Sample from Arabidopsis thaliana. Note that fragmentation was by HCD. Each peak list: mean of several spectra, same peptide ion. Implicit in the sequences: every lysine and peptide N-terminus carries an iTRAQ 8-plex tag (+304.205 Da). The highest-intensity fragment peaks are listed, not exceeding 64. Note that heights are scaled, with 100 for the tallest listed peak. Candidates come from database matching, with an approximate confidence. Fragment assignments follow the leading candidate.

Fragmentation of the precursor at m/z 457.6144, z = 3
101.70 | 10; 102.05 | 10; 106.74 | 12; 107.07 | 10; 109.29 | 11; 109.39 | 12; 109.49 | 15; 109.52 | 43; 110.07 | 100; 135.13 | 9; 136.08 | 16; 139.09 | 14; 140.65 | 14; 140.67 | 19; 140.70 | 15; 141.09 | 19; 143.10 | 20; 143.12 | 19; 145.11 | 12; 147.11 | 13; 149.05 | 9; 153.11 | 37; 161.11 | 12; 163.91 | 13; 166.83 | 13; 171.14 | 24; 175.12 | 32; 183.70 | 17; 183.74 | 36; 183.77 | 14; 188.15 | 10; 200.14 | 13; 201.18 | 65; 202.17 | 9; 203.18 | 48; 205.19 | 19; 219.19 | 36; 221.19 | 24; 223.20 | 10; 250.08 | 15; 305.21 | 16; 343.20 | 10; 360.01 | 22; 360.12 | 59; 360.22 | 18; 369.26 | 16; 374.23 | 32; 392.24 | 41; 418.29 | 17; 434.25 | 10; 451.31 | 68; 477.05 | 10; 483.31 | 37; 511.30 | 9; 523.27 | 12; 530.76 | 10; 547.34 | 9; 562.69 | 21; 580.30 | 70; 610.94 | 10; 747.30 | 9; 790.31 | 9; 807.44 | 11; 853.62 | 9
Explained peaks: 451.31 y1, 392.24 b1, 523.27 b2, 580.30 b3, 807.44 b5, 305.21 tag ion
Proposed peptide: SMGINLK [0.90]
Elemental formula: C46[13C]14H107N15[15N]2O16S
Theoretical neutral mass: 1369.8213 Da
Bond coverage: 5 of 6